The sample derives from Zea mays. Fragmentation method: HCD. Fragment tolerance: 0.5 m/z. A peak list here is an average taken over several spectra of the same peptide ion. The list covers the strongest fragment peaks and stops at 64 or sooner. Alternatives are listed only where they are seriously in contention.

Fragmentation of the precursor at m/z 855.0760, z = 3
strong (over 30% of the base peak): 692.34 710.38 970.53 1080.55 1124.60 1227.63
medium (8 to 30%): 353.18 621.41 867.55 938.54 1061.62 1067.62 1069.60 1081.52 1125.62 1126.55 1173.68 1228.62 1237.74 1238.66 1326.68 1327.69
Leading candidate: HEDGATVPASDFVIGEAM(+15.99)VNFGVGK - 90%
Calculated monoisotopic mass: 2562.2061 Da | Share of listed intensity explained: 82% | Bond coverage: 9 of 24
Fragment assignments: b7 710.38 | b11 1080.55 | y11 1124.60 | b7-H2O 692.34 | b12 1227.63 | b11 isotope 1081.52 | y6 621.41 | y11 isotope 1125.62 | b13 1326.68 | y9 938.54 | y12 1237.74 | y8 867.55 | y12 isotope 1238.66 | b13 isotope 1327.69 | b12 isotope 1228.62 | y10 1067.62